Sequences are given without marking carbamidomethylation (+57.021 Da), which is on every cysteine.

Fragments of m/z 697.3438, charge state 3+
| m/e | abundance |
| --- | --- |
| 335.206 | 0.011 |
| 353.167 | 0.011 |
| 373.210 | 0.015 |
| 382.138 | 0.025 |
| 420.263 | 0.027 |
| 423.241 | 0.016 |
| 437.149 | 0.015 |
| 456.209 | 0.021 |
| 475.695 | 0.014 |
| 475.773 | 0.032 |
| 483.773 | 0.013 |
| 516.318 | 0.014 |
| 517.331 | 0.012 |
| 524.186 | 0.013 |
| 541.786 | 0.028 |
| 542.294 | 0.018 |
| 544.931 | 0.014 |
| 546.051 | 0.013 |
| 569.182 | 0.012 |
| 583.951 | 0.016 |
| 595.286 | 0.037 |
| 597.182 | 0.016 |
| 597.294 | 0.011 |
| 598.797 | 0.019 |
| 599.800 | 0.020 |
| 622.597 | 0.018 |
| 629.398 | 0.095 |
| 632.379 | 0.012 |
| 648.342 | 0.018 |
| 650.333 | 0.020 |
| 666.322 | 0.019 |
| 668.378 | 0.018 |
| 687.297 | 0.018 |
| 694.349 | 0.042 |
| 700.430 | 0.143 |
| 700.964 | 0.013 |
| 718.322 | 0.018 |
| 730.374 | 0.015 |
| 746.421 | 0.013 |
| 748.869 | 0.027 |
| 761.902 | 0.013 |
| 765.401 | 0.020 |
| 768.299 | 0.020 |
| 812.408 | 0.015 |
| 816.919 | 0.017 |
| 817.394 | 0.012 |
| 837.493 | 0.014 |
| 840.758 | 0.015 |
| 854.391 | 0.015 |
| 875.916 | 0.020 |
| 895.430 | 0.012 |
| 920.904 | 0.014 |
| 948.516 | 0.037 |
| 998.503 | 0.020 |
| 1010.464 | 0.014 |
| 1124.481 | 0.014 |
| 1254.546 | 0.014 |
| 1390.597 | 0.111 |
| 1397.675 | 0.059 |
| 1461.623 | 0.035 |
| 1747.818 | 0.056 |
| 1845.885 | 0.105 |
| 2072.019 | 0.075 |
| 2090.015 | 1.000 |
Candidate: SGVVDHVAEN[Deamidated]DEHALEIVR
Conf.: good, 90%
Elemental formula: C88H140N26O33
Monoisotopic mass: 2089.0076 Da
Backbone bonds with an ion: 10 of 18
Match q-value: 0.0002
Protein: Methylcrotonyl-CoA carboxylase carboxyl transferase subunit (CCNA_02252, A0A0H3CBL1)
Residues: 242-260
Taxon: Caulobacter vibrioides
Observed mass: 2089.010 Da
Order taken from the database: S1-V4, D5-H6, N10-D11, E16-R19
Annotated peaks: 516.318: y4 | 629.398: y5 +L | 700.430: y6 +A | 837.493: y7 +H | 483.773: y8 2+ +E | 598.797: y10 2+ +N[Deamidated]D | 1747.818: y15 | 595.286: b6 | 694.349: b7 +V | 765.401: b8 +A | 1124.481: b11 +EN[Deamidated]D | 1390.597: b13 +EH | 1461.623: b14 +A | 948.516: y8-H2O | 687.297: b13-NH3 2+ | 2090.015: precursor | 382.138: int. DEH

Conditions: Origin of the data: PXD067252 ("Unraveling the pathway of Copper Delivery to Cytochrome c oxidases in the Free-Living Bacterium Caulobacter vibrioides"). Organism of origin: Caulobacter vibrioides NA1000. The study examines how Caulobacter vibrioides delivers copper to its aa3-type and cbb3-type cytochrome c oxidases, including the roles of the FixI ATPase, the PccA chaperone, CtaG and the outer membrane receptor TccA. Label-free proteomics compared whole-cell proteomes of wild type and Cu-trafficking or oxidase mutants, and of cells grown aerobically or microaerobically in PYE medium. The sample: strain: NA1000; material: whole cells. The digestion used trypsin. Instrument | timsTOF Pro.